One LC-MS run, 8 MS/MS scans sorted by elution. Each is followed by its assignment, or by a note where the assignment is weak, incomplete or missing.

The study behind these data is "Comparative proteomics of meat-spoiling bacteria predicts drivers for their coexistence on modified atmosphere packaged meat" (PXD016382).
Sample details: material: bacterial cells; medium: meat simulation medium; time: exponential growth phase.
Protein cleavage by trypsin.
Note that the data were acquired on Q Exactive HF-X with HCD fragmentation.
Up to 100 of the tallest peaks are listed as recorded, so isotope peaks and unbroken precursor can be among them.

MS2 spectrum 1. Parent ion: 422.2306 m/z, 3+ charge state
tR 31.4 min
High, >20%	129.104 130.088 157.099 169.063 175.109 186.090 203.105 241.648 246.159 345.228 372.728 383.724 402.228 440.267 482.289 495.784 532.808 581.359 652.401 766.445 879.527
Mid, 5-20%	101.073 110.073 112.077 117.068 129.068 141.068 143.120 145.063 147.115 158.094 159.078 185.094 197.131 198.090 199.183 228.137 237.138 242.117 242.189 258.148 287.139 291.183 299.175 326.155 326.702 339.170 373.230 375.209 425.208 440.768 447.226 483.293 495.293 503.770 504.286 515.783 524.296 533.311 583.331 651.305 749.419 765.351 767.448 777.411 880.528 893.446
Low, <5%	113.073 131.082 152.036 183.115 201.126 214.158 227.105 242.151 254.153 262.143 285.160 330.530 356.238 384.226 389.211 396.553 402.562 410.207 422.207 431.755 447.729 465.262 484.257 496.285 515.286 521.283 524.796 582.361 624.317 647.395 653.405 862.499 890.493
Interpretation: unassigned

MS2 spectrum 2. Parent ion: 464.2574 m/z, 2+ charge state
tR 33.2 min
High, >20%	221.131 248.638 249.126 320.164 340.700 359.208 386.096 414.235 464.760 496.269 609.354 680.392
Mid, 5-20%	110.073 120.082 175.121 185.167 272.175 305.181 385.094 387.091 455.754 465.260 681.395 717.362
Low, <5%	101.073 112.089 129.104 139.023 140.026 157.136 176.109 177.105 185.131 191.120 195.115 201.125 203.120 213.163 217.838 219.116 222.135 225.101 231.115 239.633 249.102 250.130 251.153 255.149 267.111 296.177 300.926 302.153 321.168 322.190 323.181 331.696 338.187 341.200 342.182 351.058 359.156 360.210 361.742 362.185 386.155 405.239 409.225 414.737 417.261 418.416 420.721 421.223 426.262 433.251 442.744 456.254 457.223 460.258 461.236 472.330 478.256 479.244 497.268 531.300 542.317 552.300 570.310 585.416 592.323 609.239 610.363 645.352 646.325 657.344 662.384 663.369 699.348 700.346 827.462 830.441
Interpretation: unknown

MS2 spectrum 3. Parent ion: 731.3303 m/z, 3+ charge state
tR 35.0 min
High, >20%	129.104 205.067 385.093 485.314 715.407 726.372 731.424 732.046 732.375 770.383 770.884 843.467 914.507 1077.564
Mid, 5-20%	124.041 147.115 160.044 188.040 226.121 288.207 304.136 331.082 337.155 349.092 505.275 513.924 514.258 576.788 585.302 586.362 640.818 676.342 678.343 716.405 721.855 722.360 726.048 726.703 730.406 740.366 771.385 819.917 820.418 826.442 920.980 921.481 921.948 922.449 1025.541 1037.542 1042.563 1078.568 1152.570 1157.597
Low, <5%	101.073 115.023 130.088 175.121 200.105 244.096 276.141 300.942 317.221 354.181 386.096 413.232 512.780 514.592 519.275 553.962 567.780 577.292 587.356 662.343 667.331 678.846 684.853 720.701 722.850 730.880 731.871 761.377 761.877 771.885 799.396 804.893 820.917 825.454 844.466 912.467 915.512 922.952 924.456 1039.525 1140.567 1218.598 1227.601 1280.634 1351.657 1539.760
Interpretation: no confident match

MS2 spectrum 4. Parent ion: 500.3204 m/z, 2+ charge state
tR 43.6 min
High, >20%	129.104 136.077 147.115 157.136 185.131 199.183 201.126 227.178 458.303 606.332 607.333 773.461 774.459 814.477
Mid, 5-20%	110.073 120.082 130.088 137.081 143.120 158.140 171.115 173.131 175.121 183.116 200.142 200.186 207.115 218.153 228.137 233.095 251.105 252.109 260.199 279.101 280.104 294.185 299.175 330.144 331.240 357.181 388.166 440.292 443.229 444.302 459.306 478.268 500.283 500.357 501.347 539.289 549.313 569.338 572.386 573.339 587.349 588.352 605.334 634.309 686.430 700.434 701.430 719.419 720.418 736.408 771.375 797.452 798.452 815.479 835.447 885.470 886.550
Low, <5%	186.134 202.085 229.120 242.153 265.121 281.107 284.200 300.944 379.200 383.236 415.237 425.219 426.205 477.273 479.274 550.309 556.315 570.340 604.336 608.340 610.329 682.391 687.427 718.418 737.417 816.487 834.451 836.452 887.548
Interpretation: LIQSNAIIK (about even, 50%) / LLEQKQIK (less likely, 5%)
Another sequence also explains some of the peaks.
Peak assignments, assuming the first:
147.115,y1
260.199,y2
773.461,y7
886.550,y8
227.178,b2
556.315,b5
129.104,y1-H2O
130.088,y1-NH3
539.289,b5-NH3
610.329,b6-NH3
199.183,a2
330.144,internal QSN
443.229,internal IQSN
200.186,a2 13C
774.459,y7 13C
887.548,y8 13C
Apparently also in the isolation window: ALNIEPTIK [z=2] - b2 185.131, b3 299.175, y4 458.303, y5 587.349, y6 700.434, y7 814.477

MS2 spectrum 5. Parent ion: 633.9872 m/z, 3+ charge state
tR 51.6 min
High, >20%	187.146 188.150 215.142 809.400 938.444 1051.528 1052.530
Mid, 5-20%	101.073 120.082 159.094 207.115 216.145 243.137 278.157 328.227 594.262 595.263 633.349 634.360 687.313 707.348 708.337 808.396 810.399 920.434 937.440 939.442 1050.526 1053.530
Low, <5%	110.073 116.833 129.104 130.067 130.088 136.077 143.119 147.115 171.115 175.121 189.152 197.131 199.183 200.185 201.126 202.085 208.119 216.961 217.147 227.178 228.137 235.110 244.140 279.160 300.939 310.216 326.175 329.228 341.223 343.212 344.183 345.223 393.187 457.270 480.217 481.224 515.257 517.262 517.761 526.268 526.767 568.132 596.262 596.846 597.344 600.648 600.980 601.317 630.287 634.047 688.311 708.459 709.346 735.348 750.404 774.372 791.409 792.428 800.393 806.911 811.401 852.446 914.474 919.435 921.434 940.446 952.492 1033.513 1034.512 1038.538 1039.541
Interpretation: TKNDVLENWLGDGDAPR (more likely than not, 65%)
Peak assignments:
175.121,y1
343.212,y3
515.257,y5
630.287,y6
687.313,y7
800.393,y8
914.474,b8
159.094,imm W
688.311,y7 13C
Apparently also in the isolation window: TLLETLNSDMK [z=2] - y1 147.115, b2 215.142, y2 278.157, b3 328.227, y3 393.187, b4 457.270, y4 480.217, y5 594.262, y6 707.348, y7 808.396, y8 937.440, y9 1050.526

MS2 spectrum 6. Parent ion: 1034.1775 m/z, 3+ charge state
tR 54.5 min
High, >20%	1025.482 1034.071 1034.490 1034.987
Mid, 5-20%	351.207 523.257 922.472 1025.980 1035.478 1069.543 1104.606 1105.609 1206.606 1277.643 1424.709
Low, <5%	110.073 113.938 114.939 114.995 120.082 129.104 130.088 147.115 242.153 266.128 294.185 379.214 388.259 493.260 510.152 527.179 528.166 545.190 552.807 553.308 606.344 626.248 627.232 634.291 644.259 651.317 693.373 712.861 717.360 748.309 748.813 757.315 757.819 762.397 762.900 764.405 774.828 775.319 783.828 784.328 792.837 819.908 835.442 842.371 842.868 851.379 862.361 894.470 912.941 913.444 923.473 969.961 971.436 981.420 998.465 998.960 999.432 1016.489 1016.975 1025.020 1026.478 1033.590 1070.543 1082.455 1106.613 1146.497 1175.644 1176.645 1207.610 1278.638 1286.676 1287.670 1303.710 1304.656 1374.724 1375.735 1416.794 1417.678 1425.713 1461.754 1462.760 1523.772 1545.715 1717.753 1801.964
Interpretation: none found

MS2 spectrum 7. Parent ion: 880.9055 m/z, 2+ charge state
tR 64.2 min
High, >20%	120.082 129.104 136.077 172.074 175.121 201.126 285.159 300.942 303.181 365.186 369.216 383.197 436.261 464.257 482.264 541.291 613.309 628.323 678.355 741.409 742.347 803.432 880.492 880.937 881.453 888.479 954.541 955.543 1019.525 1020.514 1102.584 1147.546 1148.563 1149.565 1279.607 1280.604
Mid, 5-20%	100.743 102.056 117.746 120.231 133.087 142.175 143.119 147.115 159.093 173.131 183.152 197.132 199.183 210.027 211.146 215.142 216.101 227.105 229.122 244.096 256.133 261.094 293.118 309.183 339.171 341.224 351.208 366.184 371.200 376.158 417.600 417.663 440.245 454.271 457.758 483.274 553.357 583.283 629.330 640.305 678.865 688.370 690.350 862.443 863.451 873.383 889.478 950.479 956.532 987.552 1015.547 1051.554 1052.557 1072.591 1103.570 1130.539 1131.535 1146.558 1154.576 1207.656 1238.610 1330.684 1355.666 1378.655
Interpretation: no confident match

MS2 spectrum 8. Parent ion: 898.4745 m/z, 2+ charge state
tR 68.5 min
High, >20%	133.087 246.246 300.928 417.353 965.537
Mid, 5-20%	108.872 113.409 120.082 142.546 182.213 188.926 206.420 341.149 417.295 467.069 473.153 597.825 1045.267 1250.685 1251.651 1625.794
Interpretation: unknown